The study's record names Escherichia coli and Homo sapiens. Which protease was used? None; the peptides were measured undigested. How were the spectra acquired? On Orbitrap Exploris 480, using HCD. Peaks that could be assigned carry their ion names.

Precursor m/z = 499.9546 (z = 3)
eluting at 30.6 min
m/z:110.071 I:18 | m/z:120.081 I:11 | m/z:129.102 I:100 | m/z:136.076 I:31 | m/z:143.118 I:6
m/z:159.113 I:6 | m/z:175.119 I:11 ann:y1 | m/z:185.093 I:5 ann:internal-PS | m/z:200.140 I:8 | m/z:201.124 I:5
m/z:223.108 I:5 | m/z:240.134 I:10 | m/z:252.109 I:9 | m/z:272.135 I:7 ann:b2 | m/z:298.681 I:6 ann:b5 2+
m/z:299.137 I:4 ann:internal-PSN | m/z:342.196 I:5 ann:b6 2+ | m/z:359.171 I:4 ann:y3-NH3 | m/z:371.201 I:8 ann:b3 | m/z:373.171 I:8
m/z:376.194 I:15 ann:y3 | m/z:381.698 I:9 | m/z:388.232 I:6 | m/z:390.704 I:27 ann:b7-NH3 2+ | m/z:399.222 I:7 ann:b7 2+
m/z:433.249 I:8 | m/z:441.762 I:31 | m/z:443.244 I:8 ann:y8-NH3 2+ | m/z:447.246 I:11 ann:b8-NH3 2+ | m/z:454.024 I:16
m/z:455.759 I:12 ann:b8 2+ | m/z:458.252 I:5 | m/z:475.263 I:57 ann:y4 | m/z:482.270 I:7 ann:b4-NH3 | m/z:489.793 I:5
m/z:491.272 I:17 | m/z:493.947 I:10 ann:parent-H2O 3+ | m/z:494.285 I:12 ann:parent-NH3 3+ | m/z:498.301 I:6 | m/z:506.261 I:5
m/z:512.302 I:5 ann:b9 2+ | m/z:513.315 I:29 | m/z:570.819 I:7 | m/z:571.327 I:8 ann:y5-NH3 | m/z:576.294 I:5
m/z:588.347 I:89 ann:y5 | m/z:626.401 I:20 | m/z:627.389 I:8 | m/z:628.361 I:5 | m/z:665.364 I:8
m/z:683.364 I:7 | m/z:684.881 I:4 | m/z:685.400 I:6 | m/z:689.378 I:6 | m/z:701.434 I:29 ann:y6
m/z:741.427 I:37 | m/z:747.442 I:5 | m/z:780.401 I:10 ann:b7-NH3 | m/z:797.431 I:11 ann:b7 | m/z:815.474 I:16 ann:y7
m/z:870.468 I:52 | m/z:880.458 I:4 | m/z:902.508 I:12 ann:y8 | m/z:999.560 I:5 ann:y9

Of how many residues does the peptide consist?
The peptide is 13 residues long.

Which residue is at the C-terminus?
Arginine, symbol R.

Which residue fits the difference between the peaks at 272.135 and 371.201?
Between the peaks lies a gap of 99.066, matching valine (V), for which the residue mass is 99.068.

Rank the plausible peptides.
RDVKPSNILVNSR
Posterior probability: 99%
Could also be: nothing close

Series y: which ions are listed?
y1, y3, y4, y5, y6, y7, y8 and y9.

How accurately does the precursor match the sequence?
The computed m/z is 499.9547; the error is therefore -0.2 ppm.

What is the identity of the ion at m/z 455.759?
At m/z 455.759: b8 2+, corresponding to the first 8 residues (RDVKPSNI), charge 2+.

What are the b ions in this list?
b2, b3, b5, b6, b7, b8 and b9.